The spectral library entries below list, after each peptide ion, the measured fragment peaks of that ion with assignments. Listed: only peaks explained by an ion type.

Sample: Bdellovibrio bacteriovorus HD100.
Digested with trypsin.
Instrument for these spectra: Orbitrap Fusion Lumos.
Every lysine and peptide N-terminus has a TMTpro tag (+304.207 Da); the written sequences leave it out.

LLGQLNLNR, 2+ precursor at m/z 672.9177
<mz>272.13</mz><i>26</i> = y2-NH3
<mz>289.16</mz><i>13</i> = y2
<mz>299.17</mz><i>15</i> = internal LGQ
<mz>305.21</mz><i>33</i> = whole tag
<mz>341.22</mz><i>4</i> = internal LNL
<mz>385.22</mz><i>8</i> = y3-NH3
<mz>390.30</mz><i>41</i> = a1
<mz>402.24</mz><i>15</i> = y3
<mz>418.30</mz><i>93</i> = b1
<mz>499.26</mz><i>23</i> = y4-NH3
<mz>503.39</mz><i>5</i> = a2
<mz>516.29</mz><i>17</i> = y4
<mz>531.38</mz><i>59</i> = b2
<mz>588.40</mz><i>24</i> = b3
<mz>612.35</mz><i>6</i> = y5-NH3
<mz>629.37</mz><i>16</i> = y5
<mz>663.91</mz><i>18</i> = precursor-H2O++
<mz>664.41</mz><i>31</i> = precursor-NH3++
<mz>688.47</mz><i>12</i> = a4
<mz>716.46</mz><i>100</i> = b4
<mz>740.40</mz><i>4</i> = y6-NH3
<mz>757.43</mz><i>9</i> = y6
<mz>797.43</mz><i>9</i> = y7-NH3
<mz>801.56</mz><i>6</i> = a5
<mz>814.45</mz><i>73</i> = y7
<mz>829.55</mz><i>32</i> = b5
<mz>910.51</mz><i>7</i> = y8-NH3
<mz>915.59</mz><i>4</i> = a6
<mz>927.53</mz><i>98</i> = y8
<mz>943.59</mz><i>52</i> = b6
<mz>1056.67</mz><i>10</i> = b7
Conf.: confident

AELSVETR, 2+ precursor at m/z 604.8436
<mz>259.14</mz><i>15</i> = y2-NH3
<mz>276.17</mz><i>100</i> = y2
<mz>305.21</mz><i>13</i> = whole tag
<mz>376.25</mz><i>14</i> = b1
<mz>477.30</mz><i>3</i> = a2
<mz>505.29</mz><i>24</i> = b2
<mz>590.38</mz><i>5</i> = a3
<mz>591.31</mz><i>9</i> = y5
<mz>595.84</mz><i>15</i> = precursor-H2O++
<mz>618.38</mz><i>17</i> = b3
<mz>687.40</mz><i>17</i> = b4-H2O
<mz>704.39</mz><i>31</i> = y6
<mz>705.41</mz><i>41</i> = b4
<mz>776.48</mz><i>6</i> = a5
<mz>786.47</mz><i>13</i> = b5-H2O
<mz>804.48</mz><i>22</i> = b5
<mz>833.44</mz><i>10</i> = y7
<mz>933.52</mz><i>46</i> = b6
Conf.: confident